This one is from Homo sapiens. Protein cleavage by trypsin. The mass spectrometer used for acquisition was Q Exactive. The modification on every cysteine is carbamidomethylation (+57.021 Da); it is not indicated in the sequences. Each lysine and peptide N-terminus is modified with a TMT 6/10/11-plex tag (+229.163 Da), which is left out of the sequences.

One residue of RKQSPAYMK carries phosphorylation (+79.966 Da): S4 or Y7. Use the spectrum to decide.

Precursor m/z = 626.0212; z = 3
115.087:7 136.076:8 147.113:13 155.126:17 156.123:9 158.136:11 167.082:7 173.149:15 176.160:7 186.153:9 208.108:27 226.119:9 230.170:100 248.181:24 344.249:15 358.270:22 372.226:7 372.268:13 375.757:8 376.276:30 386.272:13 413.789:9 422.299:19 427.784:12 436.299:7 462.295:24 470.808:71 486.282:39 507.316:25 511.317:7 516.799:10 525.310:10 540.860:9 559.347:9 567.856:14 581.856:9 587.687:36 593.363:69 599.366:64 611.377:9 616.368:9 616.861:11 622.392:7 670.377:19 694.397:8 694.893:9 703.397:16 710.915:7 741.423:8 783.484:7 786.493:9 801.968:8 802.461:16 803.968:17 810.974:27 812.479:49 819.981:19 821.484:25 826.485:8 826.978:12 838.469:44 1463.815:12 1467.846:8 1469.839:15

S4 accounts for y3 at 670.377, y4 at 741.423 and y5 at 838.469, which Y7 cannot do. The position is S4, as in RKQS(ph)PAYMK.

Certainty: almost certain
What each peak is: Imm-Y at 136.076, tag ion at 230.170, b2++ at 372.268, y1 at 376.276, b1 at 386.272, b3-NH3++ at 427.784, b3++ at 436.299, b4-H3PO4++ at 470.808, y2 at 507.316, precursor-H3PO4+++ at 593.363, y3 at 670.377, y4 at 741.423, y5 at 838.469